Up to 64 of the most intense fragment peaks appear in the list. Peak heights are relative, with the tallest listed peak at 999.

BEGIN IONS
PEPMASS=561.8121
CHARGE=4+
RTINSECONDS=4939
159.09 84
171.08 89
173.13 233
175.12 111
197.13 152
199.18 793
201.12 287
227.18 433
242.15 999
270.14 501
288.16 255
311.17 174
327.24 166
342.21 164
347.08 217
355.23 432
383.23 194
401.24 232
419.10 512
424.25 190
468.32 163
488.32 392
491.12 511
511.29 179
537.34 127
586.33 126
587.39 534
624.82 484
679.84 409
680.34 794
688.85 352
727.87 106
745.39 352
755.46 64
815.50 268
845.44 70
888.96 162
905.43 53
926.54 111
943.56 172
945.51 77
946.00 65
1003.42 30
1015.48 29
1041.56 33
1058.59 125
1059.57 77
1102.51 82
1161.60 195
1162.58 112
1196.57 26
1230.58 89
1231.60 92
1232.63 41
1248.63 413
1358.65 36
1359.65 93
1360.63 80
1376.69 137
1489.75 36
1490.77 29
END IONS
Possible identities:
1. GAIILSSLLQSCDQEVVNKVK	99%
Modifications: none; Theoretical neutral mass: 2243.2195 Da; Matched intensity: 75%; Bonds covered: 13 of 20; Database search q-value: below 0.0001; From protein: Pumilio homolog 3 (Pum3, Q8BKS9); Location: 598-618; Protein's organism: Mus musculus; Stretches of unproven order: G1-I3, S7-L8, E15-V16, N18-K21
Identified fragments: 242.15 b3; 680.34 y12-NH3++; 199.18 internal II-CO; 587.39 y5; 270.14 internal LSS-H2O; 624.82 y11++; 227.18 internal II; 355.23 b4; 1248.63 y11; 679.84 y12-H2O++; 488.32 y4; 745.39 y13++; 688.85 y12++; 201.12 internal LS; 815.50 y7; 288.16 internal LSS; 173.13 internal LS-CO; 401.24 internal ILSS; 1161.60 y10; 943.56 y8; 327.24 a4; 342.21 internal VNK; 468.32 b5; 888.96 y16++; 1376.69 y12; 537.34 b6-H2O; 1058.59 y9; 926.54 y8-NH3; 1359.65 y12-NH3; 1231.60 y11-NH3; 945.51 y17++; 845.44 y15++; 755.46 b8; 1041.56 y9-NH3

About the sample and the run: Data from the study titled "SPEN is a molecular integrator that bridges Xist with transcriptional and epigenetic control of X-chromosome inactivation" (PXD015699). The origin of the sample is Mus musculus. Recorded for this sample: material: nuclear extract; extract: GFP-trap immunoprecipitate. The enzyme used for digestion was trypsin. For these measurements the instrument was Q Exactive HF-X and fragmentation was done by HCD.